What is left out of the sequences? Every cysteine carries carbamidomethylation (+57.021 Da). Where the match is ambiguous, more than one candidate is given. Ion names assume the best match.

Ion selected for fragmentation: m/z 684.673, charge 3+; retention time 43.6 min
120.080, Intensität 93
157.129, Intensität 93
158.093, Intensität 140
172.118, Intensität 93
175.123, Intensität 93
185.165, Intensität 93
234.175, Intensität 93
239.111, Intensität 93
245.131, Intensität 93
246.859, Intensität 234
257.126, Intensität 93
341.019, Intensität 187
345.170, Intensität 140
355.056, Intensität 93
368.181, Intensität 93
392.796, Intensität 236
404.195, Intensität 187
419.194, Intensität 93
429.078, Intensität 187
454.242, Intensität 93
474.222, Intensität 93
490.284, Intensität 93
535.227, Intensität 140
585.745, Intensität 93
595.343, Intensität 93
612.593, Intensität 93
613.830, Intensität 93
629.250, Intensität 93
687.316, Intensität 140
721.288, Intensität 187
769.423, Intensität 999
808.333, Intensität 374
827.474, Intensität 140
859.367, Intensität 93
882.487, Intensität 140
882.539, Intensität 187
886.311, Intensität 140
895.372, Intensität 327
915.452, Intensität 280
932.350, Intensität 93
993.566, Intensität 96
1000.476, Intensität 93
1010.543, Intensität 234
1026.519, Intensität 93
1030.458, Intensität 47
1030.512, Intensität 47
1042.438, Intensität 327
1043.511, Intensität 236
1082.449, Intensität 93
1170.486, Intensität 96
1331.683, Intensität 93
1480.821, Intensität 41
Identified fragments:
  404.195 y4
  535.227 y5
  808.333 y7
  895.372 y8
  1042.438 y9
  1170.486 y10
  585.745 y10^2
  769.423 b7
  1331.683 b12
  158.093 y1-NH3
  120.080 F immonium
Candidate: IPYNAPLIQFSSWMGGDR
Confidence in the match: probable
Elemental formula: C94H138N24O26S
Monoisotopic mass: 2050.9935 Da
Intensity explained: 36%
Cleavages seen: 8 of 17
Precursor neutral mass: 2050.997 Da
Order not shown by the fragments: I1-L7, G15-R18

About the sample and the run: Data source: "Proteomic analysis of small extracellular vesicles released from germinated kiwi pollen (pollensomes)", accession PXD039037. Derived from Actinidia chinensis. Conditions of this sample: material: extracellular vesicles from pollen; treatment: germinated pollen; medium: germination medium (10% sucrose, boric acid, calcium nitrate). Proteolytic enzyme: trypsin. Analysis was carried out on TripleTOF 6600.